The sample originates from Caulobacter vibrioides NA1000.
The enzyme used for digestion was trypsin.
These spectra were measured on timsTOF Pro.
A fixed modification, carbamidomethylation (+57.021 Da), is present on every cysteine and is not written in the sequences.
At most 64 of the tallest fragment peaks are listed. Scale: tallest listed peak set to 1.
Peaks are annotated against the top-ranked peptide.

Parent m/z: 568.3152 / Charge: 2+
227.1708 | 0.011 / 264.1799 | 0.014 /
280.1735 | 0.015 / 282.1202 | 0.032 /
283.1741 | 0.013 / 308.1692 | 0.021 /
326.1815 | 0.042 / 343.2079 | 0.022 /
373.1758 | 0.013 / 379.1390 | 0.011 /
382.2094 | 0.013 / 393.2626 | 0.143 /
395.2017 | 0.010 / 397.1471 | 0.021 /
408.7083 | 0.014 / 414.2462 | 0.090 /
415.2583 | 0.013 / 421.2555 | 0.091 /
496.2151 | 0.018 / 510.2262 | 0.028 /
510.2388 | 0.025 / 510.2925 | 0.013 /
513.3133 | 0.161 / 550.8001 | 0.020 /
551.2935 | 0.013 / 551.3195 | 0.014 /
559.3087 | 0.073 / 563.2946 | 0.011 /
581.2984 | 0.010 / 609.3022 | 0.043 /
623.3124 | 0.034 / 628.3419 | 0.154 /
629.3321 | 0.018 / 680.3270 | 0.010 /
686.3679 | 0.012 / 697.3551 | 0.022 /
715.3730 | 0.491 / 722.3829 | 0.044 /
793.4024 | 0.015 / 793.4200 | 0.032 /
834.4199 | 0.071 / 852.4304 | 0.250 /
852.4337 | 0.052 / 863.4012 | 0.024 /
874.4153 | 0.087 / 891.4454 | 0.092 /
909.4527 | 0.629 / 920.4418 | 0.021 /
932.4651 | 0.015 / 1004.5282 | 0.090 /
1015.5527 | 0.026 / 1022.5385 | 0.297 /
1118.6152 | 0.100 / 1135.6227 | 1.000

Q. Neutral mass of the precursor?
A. With 1.00728 as the proton mass, (m/z − 1.00728) × 2 = 1134.616 Da.

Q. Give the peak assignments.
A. 282.1202 [internal-GHS], 308.1692 [internal-LGH], 326.1815 [y3-NH3], 343.2079 [y3], 393.2626 [a4], 395.2017 [internal-LGHS], 397.1471 [internal-GHSD], 414.2462 [y4], 421.2555 [b4], 513.3133 [y5], 559.3087 [prec-H2O 2+], 623.3124 [b6], 628.3419 [y6], 715.3730 [y7], 722.3829 [b7], 793.4200 [b8], 834.4199 [y8-H2O], 852.4337 [y8], 891.4454 [y9-H2O], 909.4527 [y9], 1004.5282 [y10-H2O], 1022.5385 [y10], 1135.6227 [prec]

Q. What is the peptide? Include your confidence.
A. ILGHSDVAPAR
Probability correct: 0.99

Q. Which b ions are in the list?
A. b4, b6, b7 and b8.